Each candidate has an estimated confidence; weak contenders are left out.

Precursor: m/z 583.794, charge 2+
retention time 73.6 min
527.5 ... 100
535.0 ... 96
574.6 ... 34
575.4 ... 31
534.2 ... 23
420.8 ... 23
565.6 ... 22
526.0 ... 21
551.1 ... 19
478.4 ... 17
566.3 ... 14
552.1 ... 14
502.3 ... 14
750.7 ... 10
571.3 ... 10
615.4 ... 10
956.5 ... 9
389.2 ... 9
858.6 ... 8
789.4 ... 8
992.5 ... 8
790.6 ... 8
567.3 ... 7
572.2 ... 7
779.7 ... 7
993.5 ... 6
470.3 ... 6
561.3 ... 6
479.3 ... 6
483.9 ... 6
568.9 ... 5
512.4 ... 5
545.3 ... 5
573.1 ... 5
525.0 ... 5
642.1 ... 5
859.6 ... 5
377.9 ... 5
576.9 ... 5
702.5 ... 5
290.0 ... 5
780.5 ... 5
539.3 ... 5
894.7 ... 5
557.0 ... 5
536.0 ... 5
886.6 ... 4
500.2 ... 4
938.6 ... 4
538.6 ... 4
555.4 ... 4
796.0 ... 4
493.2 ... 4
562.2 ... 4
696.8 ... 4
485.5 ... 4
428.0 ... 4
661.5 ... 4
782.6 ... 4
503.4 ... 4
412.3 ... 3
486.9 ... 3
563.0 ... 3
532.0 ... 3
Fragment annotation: y3 +VDR = 389.2, y4 +L = 502.3, y5 +L = 615.4, y7 +SS = 789.4, y8 +S(ph) = 956.5, y9^2 +P = 527.5, b9 = 992.5, y8-H3PO4 = 858.6, y9-H3PO4^2 = 478.4, b5-H2O = 534.2, prec-H3PO4^2 = 535.0, prec-H2O^2 = 574.6, y4 13C = 503.4, y8-H3PO4 13C = 859.6
Call: LPS(ph)SSLLVDR 90% / LPSS(ph)SLLVDR 5%
Mods: phosphorylation on S3
Chemical formula: C47H84N13O19P
Theoretical neutral mass: 1165.5744 Da
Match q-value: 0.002
Protein: Starch-binding domain-containing protein 1 (Stbd1, Q8C7E7)
Location: 165-174
Precursor neutral mass: 1165.573 Da

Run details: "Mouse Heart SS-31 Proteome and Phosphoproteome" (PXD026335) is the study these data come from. Organism: Mus musculus. The sample: material: heart; extract: phosphopeptide enrichment (Fe-IMAC); method: LTQ Orbitrap Velos, CID ion trap MS/MS. enzyme=trypsin. Fragmentation: CID. Fragments were measured at unit resolution, so match them within 0.5 m/z.